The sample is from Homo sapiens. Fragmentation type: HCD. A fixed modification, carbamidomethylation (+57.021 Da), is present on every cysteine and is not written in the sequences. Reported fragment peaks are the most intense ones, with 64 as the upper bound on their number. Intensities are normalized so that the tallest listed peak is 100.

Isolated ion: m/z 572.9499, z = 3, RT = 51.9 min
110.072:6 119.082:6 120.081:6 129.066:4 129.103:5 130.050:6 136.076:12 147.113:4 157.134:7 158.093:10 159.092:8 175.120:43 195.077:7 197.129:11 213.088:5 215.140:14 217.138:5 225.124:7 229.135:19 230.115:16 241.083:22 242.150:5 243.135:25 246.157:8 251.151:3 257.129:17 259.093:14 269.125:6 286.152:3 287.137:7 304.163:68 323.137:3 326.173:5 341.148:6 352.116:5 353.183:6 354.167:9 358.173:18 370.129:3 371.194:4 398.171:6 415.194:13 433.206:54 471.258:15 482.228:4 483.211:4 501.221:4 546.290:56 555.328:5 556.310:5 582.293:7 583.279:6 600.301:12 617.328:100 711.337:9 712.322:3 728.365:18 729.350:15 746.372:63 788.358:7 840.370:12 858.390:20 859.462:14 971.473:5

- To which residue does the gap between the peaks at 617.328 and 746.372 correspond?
  The residue matching the gap of 129.044 is glutamate (E), residue mass 129.043.

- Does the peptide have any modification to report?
  Modifications to report: none.

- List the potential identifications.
  TQQLEEELEALEER (firm)

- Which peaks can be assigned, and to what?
  175.120 is y1+ | 304.163 is y2+ | 433.206 is y3+ | 546.290 is y4+ | 617.328 is y5+ | 746.372 is y6+ | 859.462 is y7+ | 230.115 is b2+ | 358.173 is b3+ | 471.258 is b4+ | 600.301 is b5+ | 729.350 is b6+ | 858.390 is b7+ | 971.473 is b8+ | 158.093 is y1-NH3+ | 286.152 is y2-H2O+ | 287.137 is y2-NH3+ | 415.194 is y3-H2O+ | 728.365 is y6-H2O+ | 213.088 is b2-NH3+ | 341.148 is b3-NH3+ | 582.293 is b5-H2O+ | 583.279 is b5-NH3+ | 711.337 is b6-H2O+ | 712.322 is b6-NH3+ | 840.370 is b7-H2O+ | 215.140 is int LE-CO | 225.124 is int LE-H2O | 241.083 is int EE-H2O | 242.150 is int QL | 243.135 is int LE | 259.093 is int EE | 353.183 is int QLE-H2O | 371.194 is int QLE | 501.221 is int LEEE

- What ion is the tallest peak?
  At m/z 617.328: y5+, corresponding to the last 5 residues (ALEER), charge 1+.

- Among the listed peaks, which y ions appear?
  y1, y2, y3, y4, y5, y6 and y7.